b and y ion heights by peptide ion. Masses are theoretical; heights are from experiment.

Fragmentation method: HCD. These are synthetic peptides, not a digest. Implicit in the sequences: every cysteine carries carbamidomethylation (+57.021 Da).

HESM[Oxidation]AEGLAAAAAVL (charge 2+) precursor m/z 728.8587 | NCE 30
132.1019=1 (y1)
231.1703=8 (y2)
379.6423=1 (b7++)
436.1844=16 (b8++)
471.7029=71 (b9++)
507.2215=100 (b10++)
542.7401=81 (b11++)
578.2586=23 (b12++)
613.7772=2 (b13++)
701.2559=2 (b6)
758.2774=4 (b7)
871.3615=9 (b8)
942.3986=8 (b9)
1013.4357=8 (b10)
1084.4728=6 (b11)
1155.5099=4 (b12)
1226.5470=10 (b13)

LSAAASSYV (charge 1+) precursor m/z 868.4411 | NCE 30
201.1234=28 (b2)
272.1605=64 (b3)
281.1496=62 (y2)
343.1976=100 (b4)
414.2347=98 (b5)
501.2667=28 (b6)
588.2988=32 (b7)

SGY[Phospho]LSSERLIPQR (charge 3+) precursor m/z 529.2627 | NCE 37
145.0608=15 (b2)
175.1190=24 (y1)
200.6188=2 (y3++)
303.1775=1 (y2)
388.0904=30 (b3)
391.7534=11 (y6++)
400.2303=52 (y3)
456.2747=5 (y7++)
480.6948=2 (b8++)
499.7907=21 (y8++)
501.1745=2 (b4)
513.3143=9 (y4)
543.3067=92 (y9++)
599.8488=100 (y10++)
626.3984=9 (y5)
721.3636=36 (y11++)
749.8743=39 (y12++)
960.3823=2 (b8)
1073.4663=1 (b9)

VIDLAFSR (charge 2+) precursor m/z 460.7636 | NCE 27
175.1190=2 (y1)
213.1598=18 (b2)
262.1510=2 (y2)
328.1867=13 (b3)
409.2194=9 (y3)
480.2565=19 (y4)
593.3406=19 (y5)
708.3675=100 (y6)
821.4516=9 (y7)

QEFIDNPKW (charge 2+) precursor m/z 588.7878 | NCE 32
205.0972=42 (y1)
258.1085=31 (b2)
333.1921=32 (y2)
405.1768=14 (b3)
430.2449=96 (y3)
486.7429=11 (b8++)
544.2878=30 (y4)
659.3148=100 (y5)
772.3988=55 (y6)
919.4672=61 (y7)
972.4785=5 (b8)
1048.5098=12 (y8)

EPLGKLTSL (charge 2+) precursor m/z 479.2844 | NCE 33
132.1019=80 (y1)
219.1339=92 (y2)
227.1026=3 (b2)
320.1816=8 (y3)
366.2367=5 (y7++)
414.7631=23 (y8++)
433.2657=5 (y4)
561.3607=15 (y5)
618.3821=100 (y6)
731.4662=45 (y7)
739.4349=1 (b7)
826.4669=2 (b8)

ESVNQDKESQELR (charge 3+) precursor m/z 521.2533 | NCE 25
175.1190=5 (y1)
217.0819=5 (b2)
273.1557=3 (y4++)
288.2030=13 (y2)
316.6718=6 (y5++)
417.2456=23 (y3)
445.2405=10 (y7++)
502.7540=46 (y8++)
545.3042=20 (y4)
566.7833=33 (y9++)
623.8047=100 (y10++)
632.3362=23 (y5)
673.3389=33 (y11++)
716.8550=16 (y12++)
761.3788=9 (y6)
889.4738=1 (y7)
1004.5007=1 (y8)

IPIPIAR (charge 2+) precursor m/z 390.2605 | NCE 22
211.1441=45 (b2)
228.6501=8 (y4++)
285.1921=5 (y5++)
324.2282=9 (b3)
333.7185=70 (y6++)
359.2401=1 (y3)
456.2929=100 (y4)
569.3770=21 (y5)
666.4297=28 (y6)

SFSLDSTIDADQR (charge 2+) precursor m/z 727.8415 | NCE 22
175.1190=8 (y1)
235.1077=58 (b2)
303.1775=37 (y2)
322.1397=54 (b3)
418.2045=30 (y3)
435.2238=14 (b4)
489.2416=26 (y4)
510.7332=2 (y9++)
550.2507=41 (b5)
567.2753=10 (y10++)
604.2686=100 (y5)
610.7913=51 (y11++)
637.2828=10 (b6)
684.3255=9 (y12++)
717.3526=66 (y6)
738.3304=9 (b7)
818.4003=42 (y7)
851.4146=7 (b8)
905.4323=61 (y8)
966.4415=6 (b9)
1020.4592=85 (y9)
1037.4786=3 (b10)
1133.5433=21 (y10)
1152.5055=4 (b11)
1220.5753=40 (y11)
1280.5641=2 (b12)

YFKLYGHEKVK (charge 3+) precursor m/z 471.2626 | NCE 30
147.1128=78 (y1)
246.1812=15 (y2)
311.1390=11 (b2)
320.6925=11 (y5++)
349.2032=8 (y6++)
374.2762=9 (y3)
430.7349=16 (y7++)
439.2340=4 (b3)
455.2345=3 (b7++)
487.2769=34 (y8++)
503.3188=17 (y4)
551.3244=100 (y9++)
552.3181=19 (b4)
583.8033=6 (b9++)
624.8586=52 (y10++)
640.3777=13 (y5)
697.3992=19 (y6)
860.4625=24 (y7)
973.5466=23 (y8)

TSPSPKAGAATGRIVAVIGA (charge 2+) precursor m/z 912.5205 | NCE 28
669.3566=17 (b7)
697.8912=17 (b15++)
726.4383=50 (y16++)
733.4097=25 (b16++)
782.9439=83 (b17++)
818.4807=100 (y18++)
839.4860=83 (b18++)
861.9967=17 (y19++)
867.9967=25 (b19++)
1027.6259=8 (y11)
1155.6844=33 (y13)
1226.7216=25 (y14)
1451.8693=17 (y16)

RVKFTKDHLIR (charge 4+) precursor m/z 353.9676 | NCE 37
175.1190=100 (y1)
256.1768=25 (b2)
266.1737=9 (b4++)
269.6766=15 (y4++)
288.2030=52 (y2)
327.1901=3 (y5++)
384.2718=39 (b3)
391.2376=10 (y6++)
401.2871=49 (y3)
441.7614=5 (y7++)
506.7880=4 (b8++)
538.3460=66 (y4)
653.3729=54 (y5)
781.4679=10 (y6)
882.5156=5 (y7)

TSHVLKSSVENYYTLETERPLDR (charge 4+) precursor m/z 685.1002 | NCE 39
175.1190=100 (y1)
189.0870=4 (b2)
326.1459=50 (b3)
328.6956=10 (y5++)
425.2143=38 (b4)
443.7407=17 (y7++)
500.2827=34 (y4)
508.2620=11 (y8++)
538.2984=21 (b5)
564.8040=17 (y9++)
615.3279=44 (y10++)
666.3933=3 (b6)
696.8595=55 (y11++)
778.3912=24 (y12++)
805.3965=3 (b14++)
835.4127=22 (y13++)
840.4574=3 (b8)
886.4741=4 (y7)
899.9340=17 (y14++)
926.4598=3 (b16++)
949.4681=3 (y15++)
992.9842=5 (y16++)
1015.5167=3 (y8)
1036.5001=7 (y17++)
1041.5049=3 (b18++)
1068.5684=7 (b10)